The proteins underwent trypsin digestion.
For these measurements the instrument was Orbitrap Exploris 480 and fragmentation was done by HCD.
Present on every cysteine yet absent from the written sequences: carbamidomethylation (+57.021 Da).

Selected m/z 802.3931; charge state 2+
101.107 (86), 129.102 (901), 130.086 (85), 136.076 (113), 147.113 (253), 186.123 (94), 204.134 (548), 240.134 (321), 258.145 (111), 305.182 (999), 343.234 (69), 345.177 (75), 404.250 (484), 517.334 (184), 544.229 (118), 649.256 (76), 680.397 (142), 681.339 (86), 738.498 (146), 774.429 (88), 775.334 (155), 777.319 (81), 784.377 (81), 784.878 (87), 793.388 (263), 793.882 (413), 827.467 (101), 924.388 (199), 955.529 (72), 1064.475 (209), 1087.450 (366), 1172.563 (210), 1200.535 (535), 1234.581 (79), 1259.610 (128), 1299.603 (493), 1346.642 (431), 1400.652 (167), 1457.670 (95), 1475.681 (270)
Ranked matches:
  KESSGCQFYIVTGK, confident, 99%
Modified residues: only the fixed ones
Share of listed intensity explained: 87%
Observed mass: 1602.772 Da
Residues the ladder does not order: S4-C6
Fragment ions: 101.107 a1; 129.102 y1-H2O; 130.086 y1-NH3; 136.076 imm Y; 147.113 y1; 186.123 y2-H2O; 204.134 y2; 240.134 b2-H2O; 258.145 b2; 305.182 y3; 345.177 b3; 404.250 y4; 517.334 y5; 544.229 b9 2+; 649.256 b6; 680.397 y6; 777.319 b7; 793.388 prec-H2O 2+; 793.882 prec-NH3 2+; 827.467 y7; 924.388 b8; 955.529 y8; 1087.450 b9; 1200.535 b10; 1259.610 y11; 1299.603 b11; 1346.642 y12; 1400.652 b12; 1457.670 b13; 1475.681 y13